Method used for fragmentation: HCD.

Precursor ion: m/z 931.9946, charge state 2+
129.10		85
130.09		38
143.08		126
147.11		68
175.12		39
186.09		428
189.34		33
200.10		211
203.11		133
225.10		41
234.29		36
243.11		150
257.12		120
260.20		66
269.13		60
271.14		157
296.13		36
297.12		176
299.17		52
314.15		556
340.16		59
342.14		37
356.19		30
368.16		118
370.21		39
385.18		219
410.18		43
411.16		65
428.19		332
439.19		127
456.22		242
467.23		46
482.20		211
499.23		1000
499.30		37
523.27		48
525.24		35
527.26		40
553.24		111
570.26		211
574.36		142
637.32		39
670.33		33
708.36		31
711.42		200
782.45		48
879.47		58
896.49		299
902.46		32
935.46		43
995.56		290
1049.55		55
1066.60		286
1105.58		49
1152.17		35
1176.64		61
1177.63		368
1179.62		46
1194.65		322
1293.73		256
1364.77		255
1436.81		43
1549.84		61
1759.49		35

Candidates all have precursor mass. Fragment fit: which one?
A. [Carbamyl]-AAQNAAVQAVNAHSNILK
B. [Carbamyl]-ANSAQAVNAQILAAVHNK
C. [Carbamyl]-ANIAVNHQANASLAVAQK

A, namely [Carbamyl]-AAQNAAVQAVNAHSNILK.

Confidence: confident
Ion assignments: y(1)-H2O = 129.10, y(1)-NH3 = 130.09, internal AA = 143.08, y(1) = 147.11, b(2) = 186.09, internal AQ = 200.10, internal HS = 225.10, internal QN = 243.11, internal NAA = 257.12, y(2) = 260.20, b(3)-H2O = 296.13, b(3)-NH3 = 297.12, internal AVQ = 299.17, b(3) = 314.15, internal NAAV = 356.19, internal AAVQ = 370.21, internal AQNA = 385.18, b(4)-H2O = 410.18, b(4)-NH3 = 411.16, b(4) = 428.19, b(5)-NH3 = 482.20, b(5) = 499.23, b(6)-NH3 = 553.24, b(6) = 570.26, y(5) = 574.36, y(6) = 711.42, y(7) = 782.45, y(8)-NH3 = 879.47, y(8) = 896.49, y(9) = 995.56, y(10) = 1066.60, y(11)-H2O = 1176.64, y(11)-NH3 = 1177.63, y(11) = 1194.65, y(12) = 1293.73, y(13) = 1364.77, y(15) = 1549.84